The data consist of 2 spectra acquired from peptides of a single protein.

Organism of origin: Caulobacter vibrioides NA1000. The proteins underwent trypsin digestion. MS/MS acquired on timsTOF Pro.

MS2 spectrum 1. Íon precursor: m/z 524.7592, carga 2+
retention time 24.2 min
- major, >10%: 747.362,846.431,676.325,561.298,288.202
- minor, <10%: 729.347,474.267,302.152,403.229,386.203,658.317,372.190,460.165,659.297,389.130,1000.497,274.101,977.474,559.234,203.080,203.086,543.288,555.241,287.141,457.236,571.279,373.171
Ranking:
1. AMVADSADLR, 0.99
Peaks accounted for:
203.09,b2+
274.10,int. ADS
288.20,y2+
302.15,b3+
373.17,int. VADS
386.20,y3-NH3+
389.13,int. DSAD
403.23,y3+
457.24,y4-NH3+
474.27,y4+
543.29,y5-H2O+
561.30,y5+
658.32,y6-H2O+
659.30,y6-NH3+
676.33,y6+
729.35,y7-H2O+
747.36,y7+
846.43,y8+
977.47,y9+

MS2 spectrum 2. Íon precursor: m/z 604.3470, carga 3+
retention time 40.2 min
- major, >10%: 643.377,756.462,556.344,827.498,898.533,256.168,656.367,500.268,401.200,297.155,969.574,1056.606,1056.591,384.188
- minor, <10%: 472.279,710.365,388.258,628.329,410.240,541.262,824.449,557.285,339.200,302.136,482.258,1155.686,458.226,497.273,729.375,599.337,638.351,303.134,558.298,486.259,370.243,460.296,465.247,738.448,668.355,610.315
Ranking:
1. GVVTAEVVSAAALSPAQLK, 0.99
Peaks accounted for:
256.17,b3+
297.16,int. PAQ
302.14,int. TAE
339.20,b4-H2O+
370.24,y3-H2O+
384.19,int. SPAQ
388.26,y3+
410.24,b5-H2O+
556.34,y5+
557.29,b6+
638.35,b7-H2O+
643.38,y6+
656.37,b7+
738.45,y7-H2O+
756.46,y7+
824.45,b9-H2O+
827.50,y8+
898.53,y9+
969.57,y10+
1056.61,y11+
1155.69,y12+

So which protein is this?
ATP synthase subunit delta (atpH, B8H5I3).

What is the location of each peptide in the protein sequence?
AMVADSADLR (40-49), GVVTAEVVSAAALSPAQLK (111-129).

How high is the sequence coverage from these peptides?
Coverage 16% (29/184 residues).